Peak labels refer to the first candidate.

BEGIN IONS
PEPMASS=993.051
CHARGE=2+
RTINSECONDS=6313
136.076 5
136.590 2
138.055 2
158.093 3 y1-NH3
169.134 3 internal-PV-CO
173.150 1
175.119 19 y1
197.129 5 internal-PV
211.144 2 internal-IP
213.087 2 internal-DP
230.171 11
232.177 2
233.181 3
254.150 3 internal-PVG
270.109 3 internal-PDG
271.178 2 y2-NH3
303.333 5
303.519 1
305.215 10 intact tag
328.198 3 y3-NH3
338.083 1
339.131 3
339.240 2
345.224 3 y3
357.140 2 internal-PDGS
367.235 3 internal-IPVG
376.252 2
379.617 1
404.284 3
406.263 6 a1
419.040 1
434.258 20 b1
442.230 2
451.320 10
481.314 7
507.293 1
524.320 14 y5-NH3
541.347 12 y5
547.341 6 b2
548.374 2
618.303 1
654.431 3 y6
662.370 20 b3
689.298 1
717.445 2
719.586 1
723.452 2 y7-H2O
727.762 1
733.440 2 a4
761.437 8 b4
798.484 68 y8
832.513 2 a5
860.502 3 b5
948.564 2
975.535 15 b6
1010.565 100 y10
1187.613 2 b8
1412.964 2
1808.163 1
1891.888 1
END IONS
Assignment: (tmtpro)-ELDVVDPDGSIPVGLR (prob. 99%)
Mods: a TMTpro tag on the N-terminus | Theoretical neutral mass: 1984.0802 Da | Share of listed intensity explained: 81% | Bonds covered: 11 of 15 | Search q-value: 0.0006 | From protein: Leiomodin-1 (Lmod1, A0A0G2K0D3) | Protein positions: 35-50 | Observed mass: 1984.087 Da | Stretches of unproven order: P7-D8, G9-S10, P12-V13, G14-L15

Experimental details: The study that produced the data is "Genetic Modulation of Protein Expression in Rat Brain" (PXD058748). The sample was obtained from Rattus norvegicus. Protease used: trypsin. Fragmentation: HCD; instrument: Orbitrap Fusion.